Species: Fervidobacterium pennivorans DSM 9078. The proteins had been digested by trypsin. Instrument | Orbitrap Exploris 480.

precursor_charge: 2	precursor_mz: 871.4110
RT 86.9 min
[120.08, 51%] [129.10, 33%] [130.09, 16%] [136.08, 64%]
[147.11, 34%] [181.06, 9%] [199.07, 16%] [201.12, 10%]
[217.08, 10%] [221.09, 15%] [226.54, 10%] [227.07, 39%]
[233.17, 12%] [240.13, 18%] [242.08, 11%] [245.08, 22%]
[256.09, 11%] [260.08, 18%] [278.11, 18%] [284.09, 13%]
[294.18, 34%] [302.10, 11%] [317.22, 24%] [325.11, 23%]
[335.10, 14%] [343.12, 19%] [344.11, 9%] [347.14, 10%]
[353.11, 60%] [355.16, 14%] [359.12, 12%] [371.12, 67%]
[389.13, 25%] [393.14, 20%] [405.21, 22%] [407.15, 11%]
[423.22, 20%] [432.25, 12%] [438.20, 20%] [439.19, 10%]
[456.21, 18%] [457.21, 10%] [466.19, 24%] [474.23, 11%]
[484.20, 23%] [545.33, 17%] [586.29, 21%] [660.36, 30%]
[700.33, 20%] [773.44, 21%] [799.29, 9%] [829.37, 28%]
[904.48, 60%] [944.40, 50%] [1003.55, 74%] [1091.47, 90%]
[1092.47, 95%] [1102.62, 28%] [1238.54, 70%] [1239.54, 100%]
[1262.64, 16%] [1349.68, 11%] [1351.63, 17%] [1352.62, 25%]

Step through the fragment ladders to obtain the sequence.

The precursor has m/z 871.4110 and charge 2+, which gives a neutral mass of 1740.807 Da.

y ladder from the C-terminus, baseline water + proton = 19.018:
y1 147.11: +128.09 = K
y3 317.22: +170.11 = a gap (could be A + V, or G + L/I, in either order)
y4 432.25: +115.03 = D
y5 545.33: +113.08 = L/I
y6 660.36: +115.03 = D
y7 773.44: +113.08 = L/I
y8 904.48: +131.04 = M
y9 1003.55: +99.07 = V
y10 1102.62: +99.07 = V
y11 1262.64: +160.02 = C(+57.02)
y12 1349.68: +87.04 = S
The whole peptide (MH+) lies 392.13 above the last y ion, matching an open gap

b series, N-terminal residue first, counted from a proton (1.007):
b2 221.09: +220.08 = a gap (could be G + Y, in either order)
b3 278.11: +57.02 = G
b4 393.14: +115.03 = D

Together the steps give [220.08]GDSC[+57.0215]VVMLDLD[170.11]K, with each open stretch written as its mass. L stands for leucine or isoleucine, which have the same mass.

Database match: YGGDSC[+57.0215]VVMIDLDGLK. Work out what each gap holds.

220.08 = YG (calculated 220.085)
170.11 = GL (calculated 170.106)
The whole peptide comes to 1740.806 Da, against 1740.807 measured.

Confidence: 0.99
Matched peaks: 129.10 y1-H2O; 130.09 y1-NH3; 136.08 imm(Y); 147.11 y1; 221.09 b2; 278.11 b3; 317.22 y3; 347.14 internal-SC[+57.0215]V; 393.14 b4; 432.25 y4; 545.33 y5; 660.36 y6; 773.44 y7; 904.48 y8; 1003.55 y9; 1102.62 y10; 1262.64 y11; 1349.68 y12
Likely co-fragmented peptide: EDGSLFFDENYEFK [z=2] - 245.08 b2; 294.18 y2; 302.10 b3; 389.13 b4; 423.22 y3; 586.29 y4; 700.33 y5; 829.37 y6; 944.40 y7; 1091.47 y8; 1238.54 y9; 1351.63 y10